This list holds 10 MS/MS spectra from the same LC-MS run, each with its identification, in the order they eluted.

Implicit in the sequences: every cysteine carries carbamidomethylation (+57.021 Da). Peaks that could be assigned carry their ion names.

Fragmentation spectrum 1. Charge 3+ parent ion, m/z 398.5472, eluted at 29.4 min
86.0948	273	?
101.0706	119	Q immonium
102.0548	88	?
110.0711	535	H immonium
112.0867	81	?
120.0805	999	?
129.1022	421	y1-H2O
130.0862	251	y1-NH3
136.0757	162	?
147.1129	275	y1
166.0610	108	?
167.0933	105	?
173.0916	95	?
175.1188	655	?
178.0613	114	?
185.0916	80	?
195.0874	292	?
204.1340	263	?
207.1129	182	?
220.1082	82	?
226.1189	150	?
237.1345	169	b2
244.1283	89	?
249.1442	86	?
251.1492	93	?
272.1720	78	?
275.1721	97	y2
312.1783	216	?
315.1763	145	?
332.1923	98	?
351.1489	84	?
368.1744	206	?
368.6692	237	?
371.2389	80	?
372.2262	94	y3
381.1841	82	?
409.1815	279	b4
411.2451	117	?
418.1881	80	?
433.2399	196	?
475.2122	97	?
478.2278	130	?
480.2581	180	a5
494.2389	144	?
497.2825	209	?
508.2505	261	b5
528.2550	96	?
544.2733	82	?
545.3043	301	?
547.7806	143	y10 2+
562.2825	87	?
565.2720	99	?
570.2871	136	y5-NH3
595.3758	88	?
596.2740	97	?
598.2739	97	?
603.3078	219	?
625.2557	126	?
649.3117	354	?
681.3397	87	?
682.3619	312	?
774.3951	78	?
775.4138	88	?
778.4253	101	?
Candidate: VHGDVVQSPQK
Confidence in the match: 0.99
Formula: C51H84N16O17
Backbone bonds with an ion: 7 of 10

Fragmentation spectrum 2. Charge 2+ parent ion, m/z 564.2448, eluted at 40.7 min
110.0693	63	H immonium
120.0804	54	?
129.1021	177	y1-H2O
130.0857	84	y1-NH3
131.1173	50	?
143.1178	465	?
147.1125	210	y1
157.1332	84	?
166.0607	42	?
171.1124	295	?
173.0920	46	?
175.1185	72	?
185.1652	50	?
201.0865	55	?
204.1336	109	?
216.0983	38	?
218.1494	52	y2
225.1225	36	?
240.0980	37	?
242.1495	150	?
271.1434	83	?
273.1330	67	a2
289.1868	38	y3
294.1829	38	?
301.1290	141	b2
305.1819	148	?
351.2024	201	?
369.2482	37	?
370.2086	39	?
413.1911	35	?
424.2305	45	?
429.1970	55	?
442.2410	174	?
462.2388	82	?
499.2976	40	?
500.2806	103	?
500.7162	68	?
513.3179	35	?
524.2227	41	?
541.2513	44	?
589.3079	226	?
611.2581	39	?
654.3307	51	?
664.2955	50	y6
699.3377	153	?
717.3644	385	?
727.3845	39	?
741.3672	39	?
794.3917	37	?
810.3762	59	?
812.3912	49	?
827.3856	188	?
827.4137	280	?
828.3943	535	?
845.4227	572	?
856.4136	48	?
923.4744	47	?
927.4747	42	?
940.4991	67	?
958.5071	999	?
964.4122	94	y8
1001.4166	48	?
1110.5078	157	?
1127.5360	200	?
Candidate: YHYEMDAAK
Confidence in the match: 0.90
Formula: C50H70N12O16S
Backbone bonds with an ion: 6 of 8

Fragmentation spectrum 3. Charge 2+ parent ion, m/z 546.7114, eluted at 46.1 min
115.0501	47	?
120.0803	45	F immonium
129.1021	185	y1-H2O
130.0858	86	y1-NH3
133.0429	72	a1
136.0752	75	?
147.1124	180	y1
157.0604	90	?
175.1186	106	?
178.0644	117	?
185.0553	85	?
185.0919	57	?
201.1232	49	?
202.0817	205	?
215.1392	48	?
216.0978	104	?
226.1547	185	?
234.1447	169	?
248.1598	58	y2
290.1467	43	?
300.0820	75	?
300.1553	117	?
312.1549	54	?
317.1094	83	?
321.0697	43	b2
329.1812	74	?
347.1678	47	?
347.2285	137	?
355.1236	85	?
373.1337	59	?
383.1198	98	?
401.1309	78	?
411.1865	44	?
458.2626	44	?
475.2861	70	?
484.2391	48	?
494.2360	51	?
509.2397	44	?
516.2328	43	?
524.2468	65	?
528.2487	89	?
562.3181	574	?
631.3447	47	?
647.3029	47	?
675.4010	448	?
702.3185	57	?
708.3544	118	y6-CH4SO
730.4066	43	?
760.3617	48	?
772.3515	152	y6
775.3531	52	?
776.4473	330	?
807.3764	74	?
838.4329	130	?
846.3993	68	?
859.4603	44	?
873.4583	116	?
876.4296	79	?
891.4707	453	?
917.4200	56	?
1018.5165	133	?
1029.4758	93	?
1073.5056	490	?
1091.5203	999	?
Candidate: CCFETM(+15.99)TK
Confidence in the match: 0.90
Formula: C43H69N11O16S3
Backbone bonds with an ion: 3 of 7
Likely interfering peptide: SNDTLSQLSK [z=2] - b2 202.0817, y2 234.1447, b3 317.1094, y3 347.2285, y4 475.2861, y5 562.3181, y6 675.4010, y7 776.4473

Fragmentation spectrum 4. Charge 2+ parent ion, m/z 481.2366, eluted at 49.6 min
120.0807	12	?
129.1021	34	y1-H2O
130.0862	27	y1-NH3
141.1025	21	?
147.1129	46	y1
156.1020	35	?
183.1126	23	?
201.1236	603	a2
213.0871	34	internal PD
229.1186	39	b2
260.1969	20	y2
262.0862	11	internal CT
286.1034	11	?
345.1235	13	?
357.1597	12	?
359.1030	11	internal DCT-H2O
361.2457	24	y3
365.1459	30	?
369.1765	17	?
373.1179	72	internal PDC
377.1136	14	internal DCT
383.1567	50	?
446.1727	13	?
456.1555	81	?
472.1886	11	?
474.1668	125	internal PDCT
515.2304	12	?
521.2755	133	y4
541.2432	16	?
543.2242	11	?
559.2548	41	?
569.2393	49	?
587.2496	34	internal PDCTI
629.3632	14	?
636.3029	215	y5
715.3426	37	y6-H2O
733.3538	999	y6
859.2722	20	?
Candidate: DIPDCTIK
Confidence in the match: 0.99
Formula: C40H68N10O15S
Backbone bonds with an ion: 6 of 7

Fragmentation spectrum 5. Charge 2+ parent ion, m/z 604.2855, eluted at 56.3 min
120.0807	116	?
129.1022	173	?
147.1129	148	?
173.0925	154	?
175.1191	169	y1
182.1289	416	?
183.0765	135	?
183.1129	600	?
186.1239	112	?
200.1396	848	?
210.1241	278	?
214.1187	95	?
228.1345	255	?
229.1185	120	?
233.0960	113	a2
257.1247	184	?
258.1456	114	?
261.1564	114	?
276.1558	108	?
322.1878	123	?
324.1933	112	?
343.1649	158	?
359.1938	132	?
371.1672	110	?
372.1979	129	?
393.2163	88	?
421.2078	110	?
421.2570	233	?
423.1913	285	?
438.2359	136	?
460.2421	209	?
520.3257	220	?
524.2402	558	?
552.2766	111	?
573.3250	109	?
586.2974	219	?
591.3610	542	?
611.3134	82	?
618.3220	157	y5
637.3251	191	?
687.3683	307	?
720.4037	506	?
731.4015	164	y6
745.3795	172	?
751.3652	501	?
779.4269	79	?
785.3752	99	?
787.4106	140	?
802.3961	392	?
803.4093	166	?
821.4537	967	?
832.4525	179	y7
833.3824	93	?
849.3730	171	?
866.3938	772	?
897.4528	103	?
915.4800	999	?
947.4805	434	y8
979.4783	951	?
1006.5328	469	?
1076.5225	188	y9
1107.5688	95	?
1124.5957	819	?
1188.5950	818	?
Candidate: MEDTLNSIER
Confidence in the match: 0.90
Formula: C48H82N14O20S
Backbone bonds with an ion: 6 of 9
Likely interfering peptide: EAGQTEAVVFR [z=2] - y2 322.1878, y3 421.2570, y4 520.3257, y5 591.3610, y6 720.4037, y7 821.4537, y9 1006.5328

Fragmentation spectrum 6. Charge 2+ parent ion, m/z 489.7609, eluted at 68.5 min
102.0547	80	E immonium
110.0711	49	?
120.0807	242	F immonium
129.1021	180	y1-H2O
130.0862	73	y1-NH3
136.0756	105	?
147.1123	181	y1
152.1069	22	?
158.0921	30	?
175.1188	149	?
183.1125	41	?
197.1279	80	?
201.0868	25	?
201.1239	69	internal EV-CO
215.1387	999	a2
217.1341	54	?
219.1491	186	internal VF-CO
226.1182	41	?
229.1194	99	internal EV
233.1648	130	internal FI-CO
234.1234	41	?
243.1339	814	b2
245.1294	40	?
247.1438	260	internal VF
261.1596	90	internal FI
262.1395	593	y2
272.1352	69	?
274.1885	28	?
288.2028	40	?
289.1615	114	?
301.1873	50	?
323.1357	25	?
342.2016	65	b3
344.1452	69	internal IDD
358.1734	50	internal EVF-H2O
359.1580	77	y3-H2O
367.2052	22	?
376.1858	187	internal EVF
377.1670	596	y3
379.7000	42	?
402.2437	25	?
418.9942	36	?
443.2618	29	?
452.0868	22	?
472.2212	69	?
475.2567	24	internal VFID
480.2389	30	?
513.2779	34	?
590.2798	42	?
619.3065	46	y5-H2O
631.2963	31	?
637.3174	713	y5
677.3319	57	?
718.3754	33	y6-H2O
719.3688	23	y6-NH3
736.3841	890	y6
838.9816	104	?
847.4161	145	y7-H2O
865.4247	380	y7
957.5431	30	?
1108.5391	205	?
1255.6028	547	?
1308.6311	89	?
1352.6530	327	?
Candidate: LEVFIDDK
Confidence in the match: 0.99
Formula: C45H71N9O15
Backbone bonds with an ion: 6 of 7

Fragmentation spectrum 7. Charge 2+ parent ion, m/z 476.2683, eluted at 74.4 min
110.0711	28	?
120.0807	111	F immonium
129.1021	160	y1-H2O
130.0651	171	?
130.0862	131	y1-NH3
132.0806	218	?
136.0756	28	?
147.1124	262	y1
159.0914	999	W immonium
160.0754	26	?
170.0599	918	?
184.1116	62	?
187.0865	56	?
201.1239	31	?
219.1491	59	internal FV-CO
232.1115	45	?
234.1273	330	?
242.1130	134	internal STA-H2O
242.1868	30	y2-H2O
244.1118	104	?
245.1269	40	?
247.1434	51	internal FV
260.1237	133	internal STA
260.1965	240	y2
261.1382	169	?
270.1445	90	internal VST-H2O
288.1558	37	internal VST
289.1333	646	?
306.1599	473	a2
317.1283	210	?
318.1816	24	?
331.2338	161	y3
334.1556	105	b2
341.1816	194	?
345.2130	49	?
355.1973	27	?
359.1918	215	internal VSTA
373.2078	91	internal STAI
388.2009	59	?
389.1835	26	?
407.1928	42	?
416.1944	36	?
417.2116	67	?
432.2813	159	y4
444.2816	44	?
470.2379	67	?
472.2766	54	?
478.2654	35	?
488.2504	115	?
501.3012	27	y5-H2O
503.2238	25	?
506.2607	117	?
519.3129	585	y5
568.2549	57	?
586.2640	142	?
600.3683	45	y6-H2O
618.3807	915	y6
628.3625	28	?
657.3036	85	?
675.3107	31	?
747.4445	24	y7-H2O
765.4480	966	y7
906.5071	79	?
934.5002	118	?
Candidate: WFVSTAIK
Confidence in the match: 0.99
Formula: C47H70N10O11
Backbone bonds with an ion: 7 of 7

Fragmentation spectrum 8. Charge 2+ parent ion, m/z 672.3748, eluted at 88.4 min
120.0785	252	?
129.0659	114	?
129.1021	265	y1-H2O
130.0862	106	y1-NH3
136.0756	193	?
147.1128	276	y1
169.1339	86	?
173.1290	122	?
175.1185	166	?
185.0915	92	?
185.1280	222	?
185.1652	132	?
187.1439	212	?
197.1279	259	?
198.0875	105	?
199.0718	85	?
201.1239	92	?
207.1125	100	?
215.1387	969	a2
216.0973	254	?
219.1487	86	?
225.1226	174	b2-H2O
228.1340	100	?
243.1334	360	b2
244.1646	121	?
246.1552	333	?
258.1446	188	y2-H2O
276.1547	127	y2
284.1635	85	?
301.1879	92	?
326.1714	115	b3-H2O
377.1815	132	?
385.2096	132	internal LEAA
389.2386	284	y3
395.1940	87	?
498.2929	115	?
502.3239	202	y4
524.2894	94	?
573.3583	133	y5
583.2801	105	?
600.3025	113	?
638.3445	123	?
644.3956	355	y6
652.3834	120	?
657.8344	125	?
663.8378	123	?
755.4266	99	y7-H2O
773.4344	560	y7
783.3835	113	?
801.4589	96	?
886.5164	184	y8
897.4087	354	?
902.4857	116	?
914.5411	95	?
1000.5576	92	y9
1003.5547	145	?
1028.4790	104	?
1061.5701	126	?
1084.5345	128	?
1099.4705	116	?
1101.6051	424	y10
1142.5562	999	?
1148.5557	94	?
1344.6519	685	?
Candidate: EITNLEAALLEK
Confidence in the match: 0.99
Formula: C59H102N14O21
Backbone bonds with an ion: 10 of 11

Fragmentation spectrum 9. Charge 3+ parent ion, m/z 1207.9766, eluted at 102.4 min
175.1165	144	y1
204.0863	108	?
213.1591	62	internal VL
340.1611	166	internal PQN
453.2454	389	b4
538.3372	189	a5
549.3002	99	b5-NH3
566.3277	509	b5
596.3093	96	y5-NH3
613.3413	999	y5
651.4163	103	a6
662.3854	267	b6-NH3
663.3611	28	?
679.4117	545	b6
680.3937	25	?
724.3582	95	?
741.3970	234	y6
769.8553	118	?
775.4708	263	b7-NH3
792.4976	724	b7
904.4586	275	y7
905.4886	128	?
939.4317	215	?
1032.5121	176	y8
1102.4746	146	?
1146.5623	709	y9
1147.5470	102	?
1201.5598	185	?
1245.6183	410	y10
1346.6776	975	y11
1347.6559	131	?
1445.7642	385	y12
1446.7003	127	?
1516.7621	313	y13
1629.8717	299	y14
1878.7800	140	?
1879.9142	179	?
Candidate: LPQNLLLPQGSQQGQQYVLAVTVNQYQPNQVR
Confidence in the match: 0.90
Formula: C160H257N47O49
Backbone bonds with an ion: 15 of 31

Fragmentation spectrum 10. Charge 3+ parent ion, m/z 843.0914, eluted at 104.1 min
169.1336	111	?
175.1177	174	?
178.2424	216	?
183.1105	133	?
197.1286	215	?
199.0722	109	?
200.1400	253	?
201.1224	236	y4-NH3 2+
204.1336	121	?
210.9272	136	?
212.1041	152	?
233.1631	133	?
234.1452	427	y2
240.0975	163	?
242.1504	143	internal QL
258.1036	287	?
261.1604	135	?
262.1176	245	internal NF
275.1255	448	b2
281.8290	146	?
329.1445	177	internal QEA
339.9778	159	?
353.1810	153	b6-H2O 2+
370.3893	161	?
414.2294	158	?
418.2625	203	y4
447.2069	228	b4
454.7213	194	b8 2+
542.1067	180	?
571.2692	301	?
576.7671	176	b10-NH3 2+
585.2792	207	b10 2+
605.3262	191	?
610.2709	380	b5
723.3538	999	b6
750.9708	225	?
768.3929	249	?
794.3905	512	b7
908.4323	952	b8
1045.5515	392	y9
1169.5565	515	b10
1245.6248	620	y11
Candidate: HHATYIANFNIAEEQLQEAISK
Confidence in the match: 0.99
Formula: C112H171N31O36
Backbone bonds with an ion: 11 of 21

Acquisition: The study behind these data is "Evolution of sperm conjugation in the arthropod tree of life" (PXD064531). Recorded for this sample: organism: Cuerna striata; material: spermatostyles (pooled from several males); extract: SDS-PAGE gel slice, in-gel tryptic digest; fraction: gel slice 3. Proteins were subjected to digestion with trypsin. Instrument for these spectra: Orbitrap Fusion Lumos.